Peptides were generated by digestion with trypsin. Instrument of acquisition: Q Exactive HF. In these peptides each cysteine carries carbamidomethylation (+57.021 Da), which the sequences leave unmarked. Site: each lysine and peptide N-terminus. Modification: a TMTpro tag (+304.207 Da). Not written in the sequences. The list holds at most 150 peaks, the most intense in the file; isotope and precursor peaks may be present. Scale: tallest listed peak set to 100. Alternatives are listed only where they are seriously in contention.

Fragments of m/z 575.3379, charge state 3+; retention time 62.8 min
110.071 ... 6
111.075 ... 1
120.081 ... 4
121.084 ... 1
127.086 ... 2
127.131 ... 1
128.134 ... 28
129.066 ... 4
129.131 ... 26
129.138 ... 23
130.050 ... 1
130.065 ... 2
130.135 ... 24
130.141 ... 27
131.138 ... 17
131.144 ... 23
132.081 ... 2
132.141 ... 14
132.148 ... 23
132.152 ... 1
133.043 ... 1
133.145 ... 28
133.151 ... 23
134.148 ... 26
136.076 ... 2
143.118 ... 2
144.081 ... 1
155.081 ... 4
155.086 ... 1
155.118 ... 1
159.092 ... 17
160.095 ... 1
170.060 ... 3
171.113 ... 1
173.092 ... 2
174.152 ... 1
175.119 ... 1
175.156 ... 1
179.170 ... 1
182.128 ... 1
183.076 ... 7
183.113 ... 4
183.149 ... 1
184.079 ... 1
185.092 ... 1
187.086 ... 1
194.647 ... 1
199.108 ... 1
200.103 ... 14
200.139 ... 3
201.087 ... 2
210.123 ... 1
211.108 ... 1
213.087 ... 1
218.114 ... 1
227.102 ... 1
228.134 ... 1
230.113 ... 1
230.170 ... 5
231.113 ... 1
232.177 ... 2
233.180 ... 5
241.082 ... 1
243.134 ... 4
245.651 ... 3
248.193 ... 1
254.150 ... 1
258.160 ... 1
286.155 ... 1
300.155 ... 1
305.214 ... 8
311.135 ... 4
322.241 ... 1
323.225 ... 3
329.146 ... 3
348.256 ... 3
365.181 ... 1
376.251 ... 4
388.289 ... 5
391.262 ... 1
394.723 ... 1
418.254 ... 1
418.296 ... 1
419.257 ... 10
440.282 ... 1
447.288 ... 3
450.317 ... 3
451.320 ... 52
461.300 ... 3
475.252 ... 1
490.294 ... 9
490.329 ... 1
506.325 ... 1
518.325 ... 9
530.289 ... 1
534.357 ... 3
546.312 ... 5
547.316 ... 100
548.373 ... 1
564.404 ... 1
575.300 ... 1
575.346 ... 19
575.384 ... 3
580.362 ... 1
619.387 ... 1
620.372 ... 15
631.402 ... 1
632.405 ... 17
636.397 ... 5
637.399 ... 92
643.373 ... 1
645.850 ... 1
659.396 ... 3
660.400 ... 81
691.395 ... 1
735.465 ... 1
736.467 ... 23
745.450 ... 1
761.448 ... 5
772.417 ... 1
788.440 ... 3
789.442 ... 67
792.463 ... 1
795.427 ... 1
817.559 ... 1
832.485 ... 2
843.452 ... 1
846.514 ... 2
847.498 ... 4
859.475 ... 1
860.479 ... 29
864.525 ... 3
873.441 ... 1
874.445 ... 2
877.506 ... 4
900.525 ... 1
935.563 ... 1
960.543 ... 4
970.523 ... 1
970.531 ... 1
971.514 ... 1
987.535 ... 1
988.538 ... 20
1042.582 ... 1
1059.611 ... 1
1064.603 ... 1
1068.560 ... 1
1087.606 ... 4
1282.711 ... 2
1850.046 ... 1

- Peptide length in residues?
  Its length is 10 residues.

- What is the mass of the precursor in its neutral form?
  1722.992 Da, which is the difference m/z − 1.00728 multiplied by 3.

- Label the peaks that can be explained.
  451.320 y1, 637.399 y2, 736.467 y3, 864.525 y4, 935.563 y5, 1064.603 y6, 419.257 b1, 490.294 b2, 547.316 b3, 660.400 b4, 789.442 b5, 860.479 b6, 988.538 b7, 1087.606 b8, 619.387 y2-H2O, 620.372 y2-NH3, 846.514 y4-H2O, 847.498 y4-NH3, 530.289 b3-NH3, 643.373 b4-NH3, 772.417 b5-NH3, 843.452 b6-NH3, 970.531 b7-H2O, 971.514 b7-NH3, 391.262 a1, 632.405 a4, 761.448 a5, 832.485 a6, 960.543 a7, 1059.611 a8, 129.066 int. AG, 143.118 int. GI-CO, 171.113 int. GI, 173.092 int. EA-CO, 183.076 int. EA-H2O, 200.103 int. AQ, 200.139 int. QV-CO, 201.087 int. EA, 228.134 int. QV, 243.134 int. IE, 258.160 int. VW-CO, 286.155 int. VW, 300.155 int. GIE, 311.135 int. EAQ-H2O, 329.146 int. EAQ, 159.092 Imm-W, 305.214 intact tag, 127.131 reporter, 128.134 reporter, 129.131 reporter, 129.138 reporter, 130.135 reporter, 130.141 reporter, 131.138 reporter, 131.144 reporter, 132.141 reporter, 132.148 reporter, 132.152 reporter, 133.145 reporter, 133.151 reporter, 134.148 reporter, 160.095 Imm-W isotope, 184.079 int. EA-H2O isotope

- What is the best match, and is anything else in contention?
  NAGIEAQVWK
Estimated confidence: very high, 99%

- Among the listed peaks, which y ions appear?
  y1, y2, y3, y4, y5 and y6.